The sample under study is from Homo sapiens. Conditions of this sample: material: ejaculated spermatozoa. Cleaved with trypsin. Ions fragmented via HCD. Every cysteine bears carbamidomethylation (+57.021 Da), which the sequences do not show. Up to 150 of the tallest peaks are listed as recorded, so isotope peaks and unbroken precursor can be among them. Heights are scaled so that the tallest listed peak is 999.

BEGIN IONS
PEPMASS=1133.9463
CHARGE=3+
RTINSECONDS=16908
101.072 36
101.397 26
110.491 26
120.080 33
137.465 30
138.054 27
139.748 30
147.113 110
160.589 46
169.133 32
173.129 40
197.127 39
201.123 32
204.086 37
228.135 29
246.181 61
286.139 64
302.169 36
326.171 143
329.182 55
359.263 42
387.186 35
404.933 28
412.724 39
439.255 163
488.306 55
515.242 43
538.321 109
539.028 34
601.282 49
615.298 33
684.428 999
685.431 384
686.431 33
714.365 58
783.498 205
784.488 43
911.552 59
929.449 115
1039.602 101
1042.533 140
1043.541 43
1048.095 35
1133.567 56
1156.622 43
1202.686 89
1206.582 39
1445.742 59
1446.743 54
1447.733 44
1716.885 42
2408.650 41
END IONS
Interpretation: IDGLTDVSQIITVTVQTGLDQYQQVPVEIVK (secure, 99%)
Mods: none; Calculated monoisotopic mass: 3398.8185 Da; Error: -0.4 ppm; Species: Homo sapiens; Observed mass: 3398.817 Da; Stretches of unproven order: I1-G3, L4-D6, S8-Q9, I11-Q16, T17-L19, D20-Q21, P26-V27
Interpreted peaks:
101.072,imm(Q)
147.113,y1
169.133,int. VP-CO
197.127,int. VP
201.123,a2
228.135,int. VQ
246.181,y2
286.139,b3
302.169,int. TVT
326.171,int. PVE
329.182,int. SQI
359.263,y3
387.186,int. DGLT
439.255,int. PVEI
488.306,y4
538.321,int. PVEIV
615.298,b6
684.428,y6
685.431,y6 13C
686.431,y6 13C2
714.365,b7
783.498,y7
911.552,y8
929.449,b9
1039.602,y9
1042.533,b10
1043.541,b10 13C
1202.686,y10
1445.742,y12
1446.743,y12 13C
1716.885,y15